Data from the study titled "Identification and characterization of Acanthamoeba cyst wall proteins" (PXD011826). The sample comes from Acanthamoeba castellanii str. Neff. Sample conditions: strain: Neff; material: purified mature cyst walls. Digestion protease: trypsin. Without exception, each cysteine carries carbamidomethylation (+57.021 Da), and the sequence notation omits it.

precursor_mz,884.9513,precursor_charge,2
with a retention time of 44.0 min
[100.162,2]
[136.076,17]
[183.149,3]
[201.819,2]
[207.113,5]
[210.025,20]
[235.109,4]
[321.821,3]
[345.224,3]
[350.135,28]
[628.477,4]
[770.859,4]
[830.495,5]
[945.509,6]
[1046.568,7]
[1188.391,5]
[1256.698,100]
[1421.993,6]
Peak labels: 136.08 is imm(Y), 207.11 is a2, 235.11 is b2, 345.22 is y3, 350.14 is b3, 830.50 is y7, 945.51 is y8, 1046.57 is y9, 1256.70 is y11
Peptide call: YADYPITDLLQMIGR
Confidence: secure
Modified residues: none | Precursor error: +0.8 ppm | Explained intensity: 78% | Source protein: RNA helicase (ACA1_060220, L8GWB5) | Location: 1749-1763 | Precursor neutral mass: 1767.888 Da